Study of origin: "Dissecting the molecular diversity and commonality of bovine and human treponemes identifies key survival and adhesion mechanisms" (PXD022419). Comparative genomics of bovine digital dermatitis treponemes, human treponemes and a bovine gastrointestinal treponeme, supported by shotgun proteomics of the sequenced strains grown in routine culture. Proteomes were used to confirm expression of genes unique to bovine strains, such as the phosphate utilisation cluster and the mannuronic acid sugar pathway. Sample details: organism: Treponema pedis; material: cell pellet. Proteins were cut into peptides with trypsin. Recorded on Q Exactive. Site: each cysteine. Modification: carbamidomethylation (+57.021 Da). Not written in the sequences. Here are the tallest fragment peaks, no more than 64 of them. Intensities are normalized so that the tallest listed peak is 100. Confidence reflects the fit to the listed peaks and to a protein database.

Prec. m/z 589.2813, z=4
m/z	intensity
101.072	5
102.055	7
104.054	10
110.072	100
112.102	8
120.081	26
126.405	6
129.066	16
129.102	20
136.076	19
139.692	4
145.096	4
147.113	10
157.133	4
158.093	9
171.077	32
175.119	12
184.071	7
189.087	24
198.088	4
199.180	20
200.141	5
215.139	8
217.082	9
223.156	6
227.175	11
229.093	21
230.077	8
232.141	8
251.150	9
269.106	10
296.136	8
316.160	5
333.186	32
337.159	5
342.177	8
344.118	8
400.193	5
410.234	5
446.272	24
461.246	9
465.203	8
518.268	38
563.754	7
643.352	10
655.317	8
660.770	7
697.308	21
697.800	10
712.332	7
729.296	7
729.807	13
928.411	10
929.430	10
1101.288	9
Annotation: 175.119 (y1 +R), 232.141 (y2 +G), 333.186 (y3 +T), 461.246 (y5 +GA), 518.268 (y6 +G), 655.317 (y7 +H), 400.193 (y9++ +SG), 928.411 (y10 +E), 660.770 (y13++ +MNM[Oxidation]), 729.296 (y14++ +H), 217.082 (b2 +TD), 158.093 (y1-NH3), 316.160 (y3-NH3), 697.308 (y14-CH4SO++), 189.087 (a2), 101.072 (int(GA-CO)), 129.066 (int(GA)), 199.180 (int(IL-CO)), 223.156 (int(LH-CO)), 227.175 (int(IL)), 229.093 (int(NN)), 230.077 (int(DN)), 251.150 (int(LH)), 269.106 (int(HM)), 342.177 (int(NNI)), 344.118 (int(DNN)), 102.055 (immonium E), 104.054 (immonium M), 110.072 (immonium H)
Proposed peptides:
1) TDNNILILHMNM[Oxidation]ESGHGGATGR [tentative]
2) TDNNILILHM[Oxidation]NMESGHGGATGR [tentative]
Source protein: Protease 2 (ptrB, S5ZKZ4) | Residues: 676-697